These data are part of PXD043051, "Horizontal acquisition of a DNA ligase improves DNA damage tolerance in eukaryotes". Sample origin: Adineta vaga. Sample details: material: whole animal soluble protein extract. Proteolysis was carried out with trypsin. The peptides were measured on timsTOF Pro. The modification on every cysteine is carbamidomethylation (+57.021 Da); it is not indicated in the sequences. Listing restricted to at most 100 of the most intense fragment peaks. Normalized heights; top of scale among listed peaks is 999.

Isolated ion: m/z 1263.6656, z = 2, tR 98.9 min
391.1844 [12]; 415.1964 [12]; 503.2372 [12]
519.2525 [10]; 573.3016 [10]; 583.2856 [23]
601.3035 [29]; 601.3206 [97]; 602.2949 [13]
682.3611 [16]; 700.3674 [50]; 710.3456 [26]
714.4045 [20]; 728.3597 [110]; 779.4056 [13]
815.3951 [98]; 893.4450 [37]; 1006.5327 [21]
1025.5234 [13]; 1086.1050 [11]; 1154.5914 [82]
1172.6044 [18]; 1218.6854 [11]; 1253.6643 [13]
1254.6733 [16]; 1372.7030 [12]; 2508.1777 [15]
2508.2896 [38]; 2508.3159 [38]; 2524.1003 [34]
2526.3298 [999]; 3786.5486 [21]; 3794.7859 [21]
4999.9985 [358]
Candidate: GLADGSQVPLEQIVILNFLNETR (90%)
Mods: none; Formula: C112H184N30O36; Monoisotopic mass: 2525.3490 Da; Intensity explained: 13%; Bond coverage: 6 of 22; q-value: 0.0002; Source protein: Peptidase C45 hydrolase domain-containing protein (XAT740_LOCUS13900, A0A814HTV1); Residues: 77-99; Neutral mass: 2525.317 Da; Residues the ladder does not order: G1-V8, P9-I13, V14-I15, F18-L19, N20-R23
Assignments:
728.3597 b8
700.3674 a8
893.4450 y7
710.3456 b8-H2O
1006.5327 y8
1254.6733 prec-H2O^2
779.4056 y6
1218.6854 y10
519.2525 y4